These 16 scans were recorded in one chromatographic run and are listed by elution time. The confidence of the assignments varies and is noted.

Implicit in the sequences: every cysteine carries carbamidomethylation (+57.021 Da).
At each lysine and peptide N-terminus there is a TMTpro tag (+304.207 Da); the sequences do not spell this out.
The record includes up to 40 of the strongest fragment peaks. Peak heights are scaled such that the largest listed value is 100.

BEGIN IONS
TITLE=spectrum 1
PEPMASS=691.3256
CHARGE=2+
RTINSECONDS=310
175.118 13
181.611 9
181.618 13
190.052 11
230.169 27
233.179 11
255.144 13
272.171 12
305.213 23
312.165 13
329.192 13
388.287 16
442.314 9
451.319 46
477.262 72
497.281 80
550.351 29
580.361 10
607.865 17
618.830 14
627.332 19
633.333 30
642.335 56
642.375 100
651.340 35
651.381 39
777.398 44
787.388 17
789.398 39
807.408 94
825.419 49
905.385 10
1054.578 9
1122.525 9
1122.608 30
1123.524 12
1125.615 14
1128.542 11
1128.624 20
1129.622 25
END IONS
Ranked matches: {"GDPGSS[Phospho]PAGPR": "85%", "GDPGS[Phospho]SPAGPR": "15%"}
The site of the modification is ambiguous.
PTMs: phosphorylation on S6; Monoisotopic mass: 1380.6359 Da; Error: +0.5 ppm; Source protein: Calcium-binding and coiled-coil domain-containing protein 1 (CALCOCO1, Q9P1Z2)
Ions assigned under the best match:
y1+: 175.118
y2+: 272.171
y3+: 329.192
y5+: 497.281
y9+: 905.385
b2+: 477.262
y2-NH3+: 255.144
y3-NH3+: 312.165
y9-H3PO4+: 807.408
b6-H3PO4+: 787.388
precursor-H3PO4++: 642.335
intact tag: 305.213

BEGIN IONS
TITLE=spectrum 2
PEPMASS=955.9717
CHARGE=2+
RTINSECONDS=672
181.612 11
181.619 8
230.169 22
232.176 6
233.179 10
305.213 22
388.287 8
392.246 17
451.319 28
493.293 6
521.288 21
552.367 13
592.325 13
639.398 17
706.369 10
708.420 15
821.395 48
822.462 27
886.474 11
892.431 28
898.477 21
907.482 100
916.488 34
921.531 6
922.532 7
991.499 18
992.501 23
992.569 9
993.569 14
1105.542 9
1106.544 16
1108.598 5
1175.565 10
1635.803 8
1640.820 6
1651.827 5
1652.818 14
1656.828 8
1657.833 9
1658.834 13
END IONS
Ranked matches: {"SEANDAVNS[Phospho]STK": "95%", "SEANDAVNSS[Phospho]TK": "5%"}
The site of the modification is ambiguous.
PTMs: phosphorylation on S9; Monoisotopic mass: 1909.9279 Da; Error: +0.5 ppm; Source protein: Protein CASC3 (CASC3, O15234)
Ions assigned under the best match:
y1+: 451.319
y2+: 552.367
y3+: 639.398
b1+: 392.246
b2+: 521.288
b3+: 592.325
b4+: 706.369
b5+: 821.395
b6+: 892.431
b7+: 991.499
b8+: 1105.542
y4-H3PO4+: 708.420
y5-H3PO4+: 822.462
y6-H3PO4+: 921.531
y7-H3PO4+: 992.569
a2+: 493.293
intact tag: 305.213

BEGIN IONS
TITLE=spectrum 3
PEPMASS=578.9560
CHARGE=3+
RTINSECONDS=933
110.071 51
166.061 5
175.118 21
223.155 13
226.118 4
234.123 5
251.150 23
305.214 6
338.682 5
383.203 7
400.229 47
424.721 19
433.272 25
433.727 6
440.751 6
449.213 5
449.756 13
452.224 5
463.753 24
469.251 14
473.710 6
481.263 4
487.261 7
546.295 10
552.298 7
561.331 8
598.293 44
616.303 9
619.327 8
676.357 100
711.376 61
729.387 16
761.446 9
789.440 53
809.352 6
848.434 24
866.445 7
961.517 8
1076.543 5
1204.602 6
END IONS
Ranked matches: {"QQDLHLES[Phospho]PQR": "99%"}
PTMs: phosphorylation on S8; Monoisotopic mass: 1733.8423 Da; Error: +2.3 ppm; Source protein: Coiled-coil domain-containing protein 86 (CCDC86, Q9H6F5)
Ions assigned:
y1+: 175.118
y3+: 400.229
y6+: 809.352
y7++: 473.710
b1+: 433.272
b2+: 561.331
b3+: 676.357
b4+: 789.440
b5++: 463.753
y3-NH3+: 383.203
y4-H3PO4+: 469.251
y5-H3PO4+: 598.293
y6-H3PO4+: 711.376
y7-H3PO4+: 848.434
y7-H3PO4++: 424.721
y8-H3PO4+: 961.517
y8-H3PO4++: 481.263
y9-H3PO4+: 1076.543
y10-H3PO4+: 1204.602
b8-H3PO4++: 619.327
a4+: 761.446
precursor-H3PO4+++: 546.295
int LH-CO: 223.155
int PQ: 226.118
int LH: 251.150
immonium H: 110.071
intact tag: 305.214

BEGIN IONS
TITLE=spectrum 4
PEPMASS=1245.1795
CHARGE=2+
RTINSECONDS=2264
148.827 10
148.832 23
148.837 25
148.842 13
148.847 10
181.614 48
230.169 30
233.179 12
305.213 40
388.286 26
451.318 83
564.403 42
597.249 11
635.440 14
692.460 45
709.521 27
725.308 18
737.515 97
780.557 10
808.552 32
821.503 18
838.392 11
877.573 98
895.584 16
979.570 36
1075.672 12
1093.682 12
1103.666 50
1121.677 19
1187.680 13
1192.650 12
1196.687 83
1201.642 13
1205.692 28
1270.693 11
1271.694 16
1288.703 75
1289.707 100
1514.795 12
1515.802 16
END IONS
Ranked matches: {"KAS[Phospho]PEPPDSAEGALK": "99%"}
PTMs: phosphorylation on S3; Monoisotopic mass: 2488.3396 Da; Error: +1.9 ppm; Source protein: Probable E3 ubiquitin-protein ligase IRF2BPL (IRF2BPL, Q9H1B7)
Ions assigned:
y1+: 451.318
y2+: 564.403
y3+: 635.440
y4+: 692.460
y5+: 821.503
y7+: 979.570
y10+: 1288.703
y12+: 1514.795
b1+: 737.515
b2+: 808.552
b5+: 1201.642
y10-H2O+: 1270.693
b3-H3PO4+: 877.573
b5-H3PO4+: 1103.666
a1+: 709.521
a2+: 780.557
int PPDSAE: 597.249
intact tag: 305.213
y10-H2O+ isotope: 1271.694
y10+ isotope: 1289.707
y12+ isotope: 1515.802

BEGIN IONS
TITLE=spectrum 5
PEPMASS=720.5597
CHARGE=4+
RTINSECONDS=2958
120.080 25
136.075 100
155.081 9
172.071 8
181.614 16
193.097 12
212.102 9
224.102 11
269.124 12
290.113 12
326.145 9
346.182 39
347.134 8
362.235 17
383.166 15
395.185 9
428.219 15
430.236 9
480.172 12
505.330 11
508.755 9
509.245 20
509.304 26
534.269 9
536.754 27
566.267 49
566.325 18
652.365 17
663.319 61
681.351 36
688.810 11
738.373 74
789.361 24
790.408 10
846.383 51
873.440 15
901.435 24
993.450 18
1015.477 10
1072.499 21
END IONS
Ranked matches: {"GFGDGYNGYGGGPGGGNFGGS[Phospho]PGYGGGR": "99%"}
PTMs: phosphorylation on S21; Monoisotopic mass: 2878.2057 Da; Error: +1.4 ppm; Source protein: Heterogeneous nuclear ribonucleoproteins A2/B1 (HNRNPA2B1, P22626)
Ions assigned:
y4+: 346.182
y5+: 509.245
y6+: 566.267
y7+: 663.319
b1+: 362.235
b2+: 509.304
b3+: 566.325
b4+: 681.351
b5+: 738.373
b6+: 901.435
b7+: 1015.477
b8+: 1072.499
y9-H3PO4+: 789.361
y9-H3PO4++: 395.185
y10-H3PO4+: 846.383
y11-H3PO4+: 993.450
a6+: 873.440
int GP: 155.081
int NG: 172.071
int GGP: 212.102
int GGGP: 269.124
int PGGGN: 383.166
immonium F: 120.080
immonium Y: 136.075

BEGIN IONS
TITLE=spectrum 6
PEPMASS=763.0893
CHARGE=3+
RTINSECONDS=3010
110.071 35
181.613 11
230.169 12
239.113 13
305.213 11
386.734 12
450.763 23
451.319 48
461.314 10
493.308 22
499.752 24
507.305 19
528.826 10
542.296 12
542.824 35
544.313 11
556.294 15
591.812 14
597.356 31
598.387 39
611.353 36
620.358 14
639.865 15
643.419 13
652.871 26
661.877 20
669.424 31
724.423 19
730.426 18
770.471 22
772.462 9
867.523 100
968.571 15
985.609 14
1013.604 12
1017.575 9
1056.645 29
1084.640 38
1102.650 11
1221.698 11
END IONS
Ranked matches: {"RLS[Phospho]EQLAHTPTAFK": "99%"}
PTMs: phosphorylation on S3; Monoisotopic mass: 2286.2383 Da; Error: +3.4 ppm; Source protein: Phosphatidylinositol 4-kinase beta (PI4KB, Q9UBF8)
Ions assigned:
y1+: 451.319
y2+: 598.387
y3+: 669.424
y4+: 770.471
y5+: 867.523
y6+: 968.571
b1+: 461.314
b5++: 499.752
b6++: 556.294
b7++: 591.812
y7-H2O++: 544.313
b3-H3PO4+: 643.419
b4-H3PO4+: 772.462
b4-H3PO4++: 386.734
b5-H3PO4++: 450.763
b6-H3PO4+: 1013.604
b6-H3PO4++: 507.305
b7-H3PO4+: 1084.640
b7-H3PO4++: 542.824
b8-H3PO4+: 1221.698
b8-H3PO4++: 611.353
b9-H3PO4++: 661.877
precursor-H3PO4+++: 730.426
int HT: 239.113
immonium H: 110.071
intact tag: 305.213

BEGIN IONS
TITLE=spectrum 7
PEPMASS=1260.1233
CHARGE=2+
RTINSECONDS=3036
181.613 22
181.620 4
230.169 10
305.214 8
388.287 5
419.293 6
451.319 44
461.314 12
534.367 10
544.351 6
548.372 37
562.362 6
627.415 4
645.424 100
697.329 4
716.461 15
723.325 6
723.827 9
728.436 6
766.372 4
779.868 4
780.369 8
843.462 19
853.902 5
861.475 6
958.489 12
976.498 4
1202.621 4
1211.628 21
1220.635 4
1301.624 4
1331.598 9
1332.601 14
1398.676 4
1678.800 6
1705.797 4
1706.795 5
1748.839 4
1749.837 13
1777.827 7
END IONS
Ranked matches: {"RTPS[Phospho]DDEEDNLFAPPK": "85%", "RT[Phospho]PSDDEEDNLFAPPK": "15%"}
The site of the modification is ambiguous.
PTMs: phosphorylation on S4; Monoisotopic mass: 2518.2238 Da; Error: +3.3 ppm
Ions assigned under the best match:
y1+: 451.319
y2+: 548.372
y3+: 645.424
y4+: 716.461
b1+: 461.314
b2+: 562.362
y3-H2O+: 627.415
b2-H2O+: 544.351
b4-H3PO4+: 728.436
b5-H3PO4+: 843.462
b6-H3PO4+: 958.489
b9-H3PO4+: 1331.598
b10-H3PO4++: 723.325
b11-H3PO4++: 779.868
b12-H3PO4+: 1705.797
a2+: 534.367
intact tag: 305.214
b10-H3PO4++ isotope: 723.827
b11-H3PO4++ isotope: 780.369
b9-H3PO4+ isotope: 1332.601
b12-H3PO4+ isotope: 1706.795

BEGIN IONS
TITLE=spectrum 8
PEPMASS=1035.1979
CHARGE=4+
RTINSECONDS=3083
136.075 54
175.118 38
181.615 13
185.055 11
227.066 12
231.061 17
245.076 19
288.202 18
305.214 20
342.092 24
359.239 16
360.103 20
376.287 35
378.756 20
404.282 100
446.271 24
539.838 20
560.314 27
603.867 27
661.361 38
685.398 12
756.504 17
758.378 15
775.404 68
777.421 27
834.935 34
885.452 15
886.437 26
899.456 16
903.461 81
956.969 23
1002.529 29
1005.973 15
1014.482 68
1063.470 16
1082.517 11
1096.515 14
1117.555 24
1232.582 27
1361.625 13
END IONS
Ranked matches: {"VPVRPPQQYS[Phospho]DDEDDYEDDEEDDVQNTNSALR": "99%"}
PTMs: phosphorylation on S10; Monoisotopic mass: 4136.7569 Da; Error: +1.4 ppm; Source protein: Ubiquitin carboxyl-terminal hydrolase BAP1 (BAP1, Q92560)
Ions assigned:
y1+: 175.118
y2+: 288.202
y3+: 359.239
y4+: 446.271
y5+: 560.314
y6+: 661.361
y7+: 775.404
y8+: 903.461
y9+: 1002.529
y10+: 1117.555
y11+: 1232.582
y12+: 1361.625
b1+: 404.282
b4+: 756.504
b4++: 378.756
b7++: 539.838
b8++: 603.867
b9++: 685.398
b15++: 1063.470
y7-NH3+: 758.378
y8-H2O+: 885.452
y8-NH3+: 886.437
b11-H3PO4++: 777.421
b12-H3PO4++: 834.935
b13-H3PO4++: 899.456
b14-H3PO4++: 956.969
b15-H3PO4++: 1014.482
a1+: 376.287
int DE-H2O: 227.066
int DD: 231.061
int DE: 245.076
int DDE-H2O: 342.092
int DDE: 360.103
immonium Y: 136.075
intact tag: 305.214

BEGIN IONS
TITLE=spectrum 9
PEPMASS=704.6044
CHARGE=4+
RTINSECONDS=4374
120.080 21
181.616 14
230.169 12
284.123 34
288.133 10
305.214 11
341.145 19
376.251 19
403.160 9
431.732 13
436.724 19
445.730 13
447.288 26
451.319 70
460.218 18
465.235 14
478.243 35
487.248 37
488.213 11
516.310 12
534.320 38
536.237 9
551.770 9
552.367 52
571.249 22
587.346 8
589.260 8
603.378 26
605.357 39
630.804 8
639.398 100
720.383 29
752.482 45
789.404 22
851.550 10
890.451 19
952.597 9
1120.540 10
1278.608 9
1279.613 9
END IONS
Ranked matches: {"AASADS[Phospho]TTEGTPADGFTVLSTK": "80%", "AASADST[Phospho]TEGTPADGFTVLSTK": "10%"}
The site of the modification is ambiguous.
Source protein: Core histone macro-H2A.1 (MACROH2A1, O75367)
Ions assigned under the best match:
y1+: 451.319
y2+: 552.367
y3+: 639.398
y4+: 752.482
y5+: 851.550
y6+: 952.597
b1+: 376.251
b2+: 447.288
b3+: 534.320
b4+: 605.357
b5+: 720.383
b3-H2O+: 516.310
b4-H2O+: 587.346
b6-H3PO4+: 789.404
b7-H3PO4+: 890.451
b9-H3PO4+: 1120.540
b11-H3PO4+: 1278.608
int PAD: 284.123
int PADG: 341.145
int PADGF: 488.213
int PADGFT: 589.260
immonium F: 120.080
intact tag: 305.214
b11-H3PO4+ isotope: 1279.613

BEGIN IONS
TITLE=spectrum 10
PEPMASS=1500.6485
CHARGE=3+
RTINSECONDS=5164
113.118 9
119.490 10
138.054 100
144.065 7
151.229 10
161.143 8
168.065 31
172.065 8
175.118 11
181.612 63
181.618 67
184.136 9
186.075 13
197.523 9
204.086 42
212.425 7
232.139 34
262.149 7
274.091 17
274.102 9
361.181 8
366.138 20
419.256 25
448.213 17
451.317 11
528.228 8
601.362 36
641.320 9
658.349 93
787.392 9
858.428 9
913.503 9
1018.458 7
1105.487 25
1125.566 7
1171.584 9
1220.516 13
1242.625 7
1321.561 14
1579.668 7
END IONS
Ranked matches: {"NLS[Phospho]PSQEEAGLEDGVSGEIS[Phospho]DTELEQTDSCAEPLSEGR": "35%", "NLS[Phospho]PSQEEAGLEDGVS[Phospho]GEISDTELEQTDSCAEPLSEGR": "30%", "NLS[Phospho]PSQEEAGLEDGVSGEISDT[Phospho]ELEQTDSCAEPLSEGR": "20%"}
The site of the modification is ambiguous.
Source protein: Poly(A)-specific ribonuclease PARN (PARN, O95453)
Ions assigned under the best match:
y1+: 175.118
y2+: 232.139
y3+: 361.181
y4+: 448.213
y6+: 658.349
y7+: 787.392
y8+: 858.428
y9+: 1018.458
y10+: 1105.487
y11+: 1220.516
y12+: 1321.561
b1+: 419.256
y6-NH3+: 641.320
b3-H3PO4+: 601.362
b6-H3PO4+: 913.503
b8-H3PO4+: 1171.584
b9-H3PO4+: 1242.625
int SGE: 274.102

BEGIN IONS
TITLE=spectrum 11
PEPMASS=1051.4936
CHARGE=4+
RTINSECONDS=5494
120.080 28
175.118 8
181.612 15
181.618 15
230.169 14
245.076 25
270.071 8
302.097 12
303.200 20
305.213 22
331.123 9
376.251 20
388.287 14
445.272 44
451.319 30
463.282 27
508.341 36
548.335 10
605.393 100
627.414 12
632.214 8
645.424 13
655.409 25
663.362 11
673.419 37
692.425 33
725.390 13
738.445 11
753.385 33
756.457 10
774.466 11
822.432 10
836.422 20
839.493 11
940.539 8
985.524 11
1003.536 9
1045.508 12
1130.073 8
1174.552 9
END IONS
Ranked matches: {"AS[Phospho]PITNDGEDEFVPS[Phospho]DGLDKDEYTFSPGK": "45%", "AS[Phospho]PITNDGEDEFVPSDGLDKDEY[Phospho]TFSPGK": "20%", "ASPITNDGEDEFVPS[Phospho]DGLDKDEY[Phospho]TFSPGK": "20%"}
The site of the modification is ambiguous.
Source protein: DNA topoisomerase 2-beta (TOP2B, Q02880)
Ions assigned under the best match:
y1+: 451.319
y2+: 508.341
y3+: 605.393
y3++: 303.200
y4+: 692.425
y5+: 839.493
y6+: 940.539
b1+: 376.251
b4+: 753.385
b2-H3PO4+: 445.272
b4-H3PO4+: 655.409
b5-H3PO4+: 756.457
b5-H2O+: 836.422
b7-H3PO4+: 985.524
a4+: 725.390
int ED: 245.076
int DGE: 302.097
int TND: 331.123
int DK: 548.335
int DKD: 663.362
immonium F: 120.080
intact tag: 305.213

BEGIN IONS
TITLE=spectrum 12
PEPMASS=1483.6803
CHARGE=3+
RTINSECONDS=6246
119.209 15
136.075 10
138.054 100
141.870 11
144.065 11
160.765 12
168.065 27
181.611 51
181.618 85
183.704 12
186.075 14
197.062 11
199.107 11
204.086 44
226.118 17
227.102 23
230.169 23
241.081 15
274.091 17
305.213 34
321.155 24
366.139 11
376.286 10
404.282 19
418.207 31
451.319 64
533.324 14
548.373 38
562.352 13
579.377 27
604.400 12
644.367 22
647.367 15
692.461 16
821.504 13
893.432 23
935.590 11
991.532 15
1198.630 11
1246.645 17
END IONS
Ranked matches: {"VENMDIS[Phospho]DEEEGGAPPPGS[Phospho]PQVLEEDEAELELQK": "60%"}
Ions assigned:
y1+: 451.319
y2+: 579.377
y3+: 692.461
y4+: 821.504
b1+: 404.282
b2+: 533.324
b3+: 647.367
b5+: 893.432
y2-NH3+: 562.352
a1+: 376.286
int GAP: 226.118
intact tag: 305.213

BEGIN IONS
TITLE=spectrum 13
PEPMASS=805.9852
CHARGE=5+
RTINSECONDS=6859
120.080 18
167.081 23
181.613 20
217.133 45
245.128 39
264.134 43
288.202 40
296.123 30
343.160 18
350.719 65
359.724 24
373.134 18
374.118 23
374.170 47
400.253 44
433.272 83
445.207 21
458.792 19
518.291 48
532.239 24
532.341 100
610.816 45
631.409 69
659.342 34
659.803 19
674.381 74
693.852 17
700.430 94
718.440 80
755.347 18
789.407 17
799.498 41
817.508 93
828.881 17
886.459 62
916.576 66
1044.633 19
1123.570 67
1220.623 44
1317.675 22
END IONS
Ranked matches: {"QVVSVVQDEEVGLPFEAS[Phospho]PESPPPAS[Phospho]PDGVTEIR": "45%", "QVVSVVQDEEVGLPFEASPES[Phospho]PPPAS[Phospho]PDGVTEIR": "40%"}
The site of the modification is ambiguous.
Source protein: Protein Niban 2 (NIBAN2, Q96TA1)
Ions assigned under the best match:
y2+: 288.202
y4+: 518.291
y6+: 674.381
y7+: 789.407
y8+: 886.459
y12++: 659.803
b1+: 433.272
b2+: 532.341
b3+: 631.409
b4+: 718.440
b5+: 817.508
b6+: 916.576
b7+: 1044.633
y11-H3PO4+: 1123.570
y12-H3PO4+: 1220.623
y12-H3PO4++: 610.816
y13-H3PO4+: 1317.675
y13-H3PO4++: 659.342
b4-H2O+: 700.430
b5-H2O+: 799.498
int PF-CO: 217.133
int PF: 245.128
int VQD: 343.160
int QDE: 373.134
int DEE: 374.118
int PFE: 374.170
int PFEA: 445.207
immonium F: 120.080

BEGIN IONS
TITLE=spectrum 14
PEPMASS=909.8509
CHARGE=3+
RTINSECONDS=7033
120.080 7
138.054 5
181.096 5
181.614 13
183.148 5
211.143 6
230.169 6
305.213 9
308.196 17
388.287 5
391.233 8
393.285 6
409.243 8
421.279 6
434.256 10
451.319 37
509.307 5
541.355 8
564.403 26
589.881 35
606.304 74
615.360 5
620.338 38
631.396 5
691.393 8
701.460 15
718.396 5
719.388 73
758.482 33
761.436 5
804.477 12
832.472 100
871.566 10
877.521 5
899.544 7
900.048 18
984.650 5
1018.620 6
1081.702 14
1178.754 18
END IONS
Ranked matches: {"EGDIIPPLTGAT[Phospho]PPLIGHLK": "90%", "EGDIIPPLT[Phospho]GATPPLIGHLK": "10%"}
The site of the modification is ambiguous.
PTMs: phosphorylation on T12; Monoisotopic mass: 2726.5269 Da; Error: +1.5 ppm; Source protein: TP53-binding protein 1 (TP53BP1, Q12888)
Ions assigned under the best match:
y1+: 451.319
y2+: 564.403
y3+: 701.460
y4+: 758.482
y5+: 871.566
y6+: 984.650
y7+: 1081.702
y7++: 541.355
y8+: 1178.754
y8++: 589.881
b1+: 434.256
b3+: 606.304
b4+: 719.388
b5+: 832.472
y9-H3PO4++: 631.396
y15-H3PO4++: 899.544
a4+: 691.393
a5+: 804.477
int IP-CO: 183.148
int IP: 211.143
int IPP: 308.196
int PPLT: 409.243
int IIPP: 421.279
int PPLIGH: 615.360
intact tag: 305.213

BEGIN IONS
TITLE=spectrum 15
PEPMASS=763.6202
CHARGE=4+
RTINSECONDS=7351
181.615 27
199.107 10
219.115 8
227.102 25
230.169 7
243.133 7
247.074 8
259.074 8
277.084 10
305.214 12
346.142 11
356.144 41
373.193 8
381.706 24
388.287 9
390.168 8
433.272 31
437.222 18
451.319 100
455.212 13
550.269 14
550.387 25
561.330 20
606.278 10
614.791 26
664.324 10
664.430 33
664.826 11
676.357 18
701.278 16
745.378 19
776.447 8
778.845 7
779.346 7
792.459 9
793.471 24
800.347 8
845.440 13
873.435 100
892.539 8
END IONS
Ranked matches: {"QQDS[Phospho]QPEEVM[Oxidation]DVLEMVENVK": "55%", "QQDS[Phospho]QPEEVMDVLEM[Oxidation]VENVK": "40%"}
The site of the modification is ambiguous.
Source protein: Pinin (PNN, Q9H307)
Ions assigned under the best match:
y1+: 451.319
y2+: 550.387
y3+: 664.430
y4+: 793.471
y5+: 892.539
b1+: 433.272
b2+: 561.330
b3+: 676.357
y4-NH3+: 776.447
b4-H3PO4+: 745.378
b5-H3PO4+: 873.435
int PE-CO: 199.107
int PE: 227.102
int LE: 243.133
int PEE: 356.144
int PEEV: 455.212
intact tag: 305.214

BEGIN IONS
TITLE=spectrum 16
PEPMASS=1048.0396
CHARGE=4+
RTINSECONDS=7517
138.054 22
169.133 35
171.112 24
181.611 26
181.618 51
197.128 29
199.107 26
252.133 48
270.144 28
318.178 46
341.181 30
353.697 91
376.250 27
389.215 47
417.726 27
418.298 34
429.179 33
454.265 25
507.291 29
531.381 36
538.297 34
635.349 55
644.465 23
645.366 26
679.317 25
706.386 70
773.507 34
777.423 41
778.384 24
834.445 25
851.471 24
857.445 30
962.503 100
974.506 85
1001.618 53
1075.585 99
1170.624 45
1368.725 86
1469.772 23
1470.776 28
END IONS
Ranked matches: {"AMQAAGQIPATALLPTM[Oxidation]T[Phospho]PDGLAVTPTPVPVVGSQMTR": "45%", "AMQAAGQIPAT[Phospho]ALLPTM[Oxidation]TPDGLAVTPTPVPVVGSQMTR": "30%", "AMQAAGQIPATALLPT[Phospho]M[Oxidation]TPDGLAVTPTPVPVVGSQMTR": "10%", "AMQAAGQIPATALLPTM[Oxidation]TPDGLAVT[Phospho]PTPVPVVGSQMTR": "5%"}
The site of the modification is ambiguous.
Source protein: Splicing factor U2AF 65 kDa subunit (U2AF2, P26368)
Ions assigned under the best match:
y6+: 679.317
y7+: 778.384
y9+: 974.506
y11+: 1170.624
y13+: 1368.725
y14+: 1469.772
b1+: 376.250
b2+: 507.291
b3+: 635.349
b4+: 706.386
b5+: 777.423
b6+: 834.445
b7+: 962.503
b8+: 1075.585
int PV-CO: 169.133
int GL: 171.112
int PV: 197.128
int PT: 199.107
int PAT-H2O: 252.133
int PAT: 270.144
int PATA: 341.181
int PATAL: 454.265
y14+ isotope: 1470.776

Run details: Species of origin: Homo sapiens. Recorded for this sample: strain: RPE1; material: cells; tmt mix: wild type and Cdh1 mutant, barasertib and untreated. The sample was digested using trypsin. Instrument: Orbitrap Eclipse (fragmentation by HCD).